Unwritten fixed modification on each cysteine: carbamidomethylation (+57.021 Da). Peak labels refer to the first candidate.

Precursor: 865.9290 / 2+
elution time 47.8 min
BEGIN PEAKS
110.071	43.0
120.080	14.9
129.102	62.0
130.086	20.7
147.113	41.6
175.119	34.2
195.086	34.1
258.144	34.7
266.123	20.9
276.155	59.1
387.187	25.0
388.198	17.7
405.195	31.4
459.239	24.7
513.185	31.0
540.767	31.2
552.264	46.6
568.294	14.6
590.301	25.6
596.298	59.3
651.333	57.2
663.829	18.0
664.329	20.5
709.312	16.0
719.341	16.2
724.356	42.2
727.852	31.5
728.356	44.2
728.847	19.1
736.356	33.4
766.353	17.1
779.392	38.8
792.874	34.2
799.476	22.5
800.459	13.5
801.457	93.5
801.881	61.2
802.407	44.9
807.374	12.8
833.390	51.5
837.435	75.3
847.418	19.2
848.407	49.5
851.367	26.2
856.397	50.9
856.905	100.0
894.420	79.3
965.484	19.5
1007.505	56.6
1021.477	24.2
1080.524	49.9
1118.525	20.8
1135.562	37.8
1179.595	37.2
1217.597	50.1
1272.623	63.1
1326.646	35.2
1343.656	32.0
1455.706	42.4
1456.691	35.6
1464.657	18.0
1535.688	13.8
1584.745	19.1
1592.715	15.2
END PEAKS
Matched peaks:
894.420  y8
837.435  b7
1272.623  y11
129.102  y1-H2O
801.881  y14 2+
596.298  b5
276.155  y2
651.333  y5
1007.505  y9
1080.524  b10
552.264  y4
728.356  b13 2+
110.071  imm H
1455.706  b13
724.356  b6
147.113  y1
1135.562  y10
1179.595  b11
1326.646  b12
258.144  y2-H2O
792.874  b14 2+
736.356  y13 2+
1343.656  y12
727.852  y13-NH3 2+
405.195  y3
540.767  b10 2+
590.301  b11 2+
387.187  y3-H2O
459.239  b4
266.123  HQ internal
1118.525  y10-NH3
130.086  y1-NH3
664.329  b12 2+ isotope
965.484  b9
1584.745  b14
663.829  b12 2+
388.198  b3
766.353  y6
719.341  b13-H2O 2+
120.080  imm F
568.294  y10 2+
Proposed peptide: KMQAHQIGADVFEEK [99%]
Modifications: none
Elemental formula: C75H119N21O24S
Theoretical neutral mass: 1729.8458 Da
Mass error: -1.3 ppm
Matched intensity: 65%
Cleavages seen: 13 of 14
Neutral mass: 1729.843 Da
Order taken from the database: G8-A9

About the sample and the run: The proteins were cleaved with trypsin. MS2 spectra: HCD, acquired on Orbitrap Exploris 480.